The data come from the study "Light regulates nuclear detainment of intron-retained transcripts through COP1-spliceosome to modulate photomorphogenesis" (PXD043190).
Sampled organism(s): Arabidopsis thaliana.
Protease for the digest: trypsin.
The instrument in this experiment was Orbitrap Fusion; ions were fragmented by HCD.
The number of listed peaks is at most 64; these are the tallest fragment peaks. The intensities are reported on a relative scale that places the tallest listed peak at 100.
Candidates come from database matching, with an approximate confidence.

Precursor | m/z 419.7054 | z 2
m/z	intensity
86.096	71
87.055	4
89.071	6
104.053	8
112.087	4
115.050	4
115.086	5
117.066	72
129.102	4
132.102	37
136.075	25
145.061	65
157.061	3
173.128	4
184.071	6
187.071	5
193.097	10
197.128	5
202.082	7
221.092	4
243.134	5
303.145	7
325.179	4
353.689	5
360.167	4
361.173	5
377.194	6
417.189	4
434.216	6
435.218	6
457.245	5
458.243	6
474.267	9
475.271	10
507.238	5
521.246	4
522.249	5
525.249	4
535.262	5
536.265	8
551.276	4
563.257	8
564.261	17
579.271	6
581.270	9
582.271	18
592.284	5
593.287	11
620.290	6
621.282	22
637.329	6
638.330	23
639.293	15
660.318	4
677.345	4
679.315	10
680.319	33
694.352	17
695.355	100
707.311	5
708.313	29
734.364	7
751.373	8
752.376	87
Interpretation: SGGYRGEI
ID confidence: confident
Modifications: none | Share of listed intensity explained: 40% | Bonds covered: 6 of 7 | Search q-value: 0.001
Fragment annotation: imm. L/I 86.096, imm. R-NH3 112.087, a(2) 117.066, y(1) 132.102, imm. Y 136.075, b(2) 145.061, b(3)-H2O 184.071, b(3) 202.082, y(2)-H2O 243.134, int. GYR 377.194, int. GGYR 434.216, y(4)-NH3 457.245, y(4) 474.267, b(5) 521.246, y(5) 637.329, a(7) 679.315, y(6) 694.352, b(7) 707.311, y(7) 751.373